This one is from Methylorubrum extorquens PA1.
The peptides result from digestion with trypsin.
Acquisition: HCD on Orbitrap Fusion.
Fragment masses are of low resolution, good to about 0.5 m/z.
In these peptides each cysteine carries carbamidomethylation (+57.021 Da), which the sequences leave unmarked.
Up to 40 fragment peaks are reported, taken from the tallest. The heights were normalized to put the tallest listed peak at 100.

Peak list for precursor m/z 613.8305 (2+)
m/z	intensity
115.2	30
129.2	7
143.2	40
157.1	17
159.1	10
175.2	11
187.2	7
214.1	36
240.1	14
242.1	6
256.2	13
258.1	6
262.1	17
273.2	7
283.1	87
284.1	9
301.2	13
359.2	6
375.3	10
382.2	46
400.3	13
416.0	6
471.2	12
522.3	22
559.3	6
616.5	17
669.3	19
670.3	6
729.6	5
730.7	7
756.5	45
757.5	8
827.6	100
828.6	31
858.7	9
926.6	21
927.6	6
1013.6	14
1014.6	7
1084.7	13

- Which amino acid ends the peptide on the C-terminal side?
  Arginine [R].

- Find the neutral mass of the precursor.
  1225.646 Da; that is (m/z − 1.00728) times 2.

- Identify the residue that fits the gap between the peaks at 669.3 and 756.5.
  Gap of 87.2 observed, consistent with residue mass 87.0 for serine (S).

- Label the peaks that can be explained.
  y1 = 175.2 | y2 = 262.1 | y3 = 375.3 | y4 = 522.3 | y5 = 669.3 | y6 = 756.5 | y7 = 827.6 | y8 = 926.6 | y9 = 1013.6 | y10 = 1084.7 | b1 = 143.2 | b2 = 214.1 | b3 = 301.2 | b4 = 400.3 | b5 = 471.2 | y1-H2O = 157.1 | b3-H2O = 283.1 | b4-H2O = 382.2 | a1 = 115.2 | a3 = 273.2 | y5 M+1 = 670.3 | y6 M+1 = 757.5 | y7 M+1 = 828.6 | y8 M+1 = 927.6 | y9 M+1 = 1014.6

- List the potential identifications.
  (carb)-VASVASFFISR
Confidence: high
Close rivals: none